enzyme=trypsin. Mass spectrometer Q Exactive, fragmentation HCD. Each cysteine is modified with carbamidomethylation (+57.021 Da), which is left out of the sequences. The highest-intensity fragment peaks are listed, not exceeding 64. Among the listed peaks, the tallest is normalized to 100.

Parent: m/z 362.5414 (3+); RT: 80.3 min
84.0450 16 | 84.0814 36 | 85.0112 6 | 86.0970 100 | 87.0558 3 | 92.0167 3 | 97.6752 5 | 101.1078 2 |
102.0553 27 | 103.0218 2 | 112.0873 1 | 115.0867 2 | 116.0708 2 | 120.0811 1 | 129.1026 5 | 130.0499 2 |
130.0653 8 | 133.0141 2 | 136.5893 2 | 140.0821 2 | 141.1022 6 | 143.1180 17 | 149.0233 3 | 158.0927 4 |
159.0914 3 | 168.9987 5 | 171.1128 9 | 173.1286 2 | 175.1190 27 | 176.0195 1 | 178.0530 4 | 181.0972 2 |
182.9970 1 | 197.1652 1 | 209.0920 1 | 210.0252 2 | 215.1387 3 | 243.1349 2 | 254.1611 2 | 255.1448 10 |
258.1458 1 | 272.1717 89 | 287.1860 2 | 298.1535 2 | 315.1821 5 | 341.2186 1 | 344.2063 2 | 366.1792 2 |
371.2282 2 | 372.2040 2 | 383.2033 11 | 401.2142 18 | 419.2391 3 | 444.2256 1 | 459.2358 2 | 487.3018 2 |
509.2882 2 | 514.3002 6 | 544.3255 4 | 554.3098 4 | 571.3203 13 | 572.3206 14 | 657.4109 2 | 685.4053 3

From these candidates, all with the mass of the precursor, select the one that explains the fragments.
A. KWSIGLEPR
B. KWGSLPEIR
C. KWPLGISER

Candidate A.

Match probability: 99%
Fragment ions: [(84.0450, "Imm-E-H2O"), (84.0814, "Imm-K-NH3"), (86.0970, "Imm-L/I"), (101.1078, "a1"), (102.0553, "Imm-E"), (112.0873, "Imm-R-NH3"), (136.5893, "y2^2+"), (143.1180, "int. IG-CO"), (158.0927, "b2^2+"), (159.0914, "Imm-W"), (171.1128, "int. IG"), (175.1190, "y1"), (215.1387, "int. LE-CO"), (243.1349, "int. LE"), (254.1611, "y2-H2O"), (255.1448, "y2-NH3"), (258.1458, "int. SIG"), (272.1717, "y2"), (287.1860, "a2"), (298.1535, "b2-NH3"), (315.1821, "b2"), (371.2282, "int. SIGL"), (383.2033, "y3-H2O"), (401.2142, "y3"), (444.2256, "int. WSIG"), (514.3002, "y4"), (544.3255, "a5"), (554.3098, "b5-H2O"), (571.3203, "y5"), (572.3206, "b5"), (657.4109, "a6"), (685.4053, "b6")]